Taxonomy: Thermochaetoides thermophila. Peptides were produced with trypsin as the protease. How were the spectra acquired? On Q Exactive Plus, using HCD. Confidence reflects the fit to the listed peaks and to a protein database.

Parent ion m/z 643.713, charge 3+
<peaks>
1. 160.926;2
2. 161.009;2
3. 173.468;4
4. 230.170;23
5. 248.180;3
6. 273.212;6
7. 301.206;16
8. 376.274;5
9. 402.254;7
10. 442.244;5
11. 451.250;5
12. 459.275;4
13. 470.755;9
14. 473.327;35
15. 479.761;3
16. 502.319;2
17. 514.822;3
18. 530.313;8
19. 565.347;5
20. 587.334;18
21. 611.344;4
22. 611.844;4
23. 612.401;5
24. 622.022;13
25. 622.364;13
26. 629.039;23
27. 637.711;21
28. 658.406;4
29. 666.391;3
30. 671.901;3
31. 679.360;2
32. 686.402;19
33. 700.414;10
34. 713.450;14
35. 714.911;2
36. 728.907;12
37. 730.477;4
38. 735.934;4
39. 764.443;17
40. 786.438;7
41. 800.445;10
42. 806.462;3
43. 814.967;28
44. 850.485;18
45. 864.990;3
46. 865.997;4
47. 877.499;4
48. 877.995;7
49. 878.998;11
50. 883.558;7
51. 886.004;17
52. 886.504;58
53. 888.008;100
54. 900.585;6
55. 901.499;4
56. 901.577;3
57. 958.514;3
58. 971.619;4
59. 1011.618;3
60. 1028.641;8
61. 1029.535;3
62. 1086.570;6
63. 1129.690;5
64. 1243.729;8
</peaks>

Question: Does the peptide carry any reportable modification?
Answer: Yes: a TMT 6/10/11-plex tag on the N-terminus and a TMT 6/10/11-plex tag on K16.

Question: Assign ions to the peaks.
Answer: 473.327 -> y2; 814.967 -> y15(2+); 230.170 -> whole tag; 637.711 -> precursor-H2O(3+); 686.402 -> b6; 587.334 -> b5; 764.443 -> y14(2+); 301.206 -> b1; 713.450 -> y4-NH3; 622.364 -> y10(2+); 728.907 -> b14(2+); 800.445 -> b7; 700.414 -> y12(2+); 1028.641 -> y8; 1243.729 -> y10; 530.313 -> b4; 402.254 -> b2; 883.558 -> y6-NH3; 273.212 -> a1; 1086.570 -> b11; 900.585 -> y6; 1129.690 -> y9; 376.274 -> y1; 565.347 -> y9(2+); 612.401 -> y3-NH3; 730.477 -> y4; 459.275 -> b3; 658.406 -> a6; 735.934 -> y13(2+); 901.499 -> b8; 971.619 -> y7; 1011.618 -> y8-NH3; 958.514 -> b9; 514.822 -> y8(2+); 671.901 -> y11(2+); 502.319 -> a4

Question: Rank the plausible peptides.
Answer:
  (+229.16)-ATGAGVNTGAGITRPK(+229.16) (99%)

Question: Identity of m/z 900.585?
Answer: m/z 900.585 represents y6, namely the last 6 residues (GITRPK), charge 1+.

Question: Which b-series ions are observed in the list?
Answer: b1, b2, b3, b4, b5, b6, b7, b8, b9, b11 and b14.

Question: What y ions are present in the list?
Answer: y1, y2, y4, y6, y7, y8, y9, y10, y11, y12, y13, y14 and y15.

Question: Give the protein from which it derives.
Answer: Uncharacterized protein (CTHT_0042140, G0SAG0, Chaetomium thermophilum), residues 45 to 60.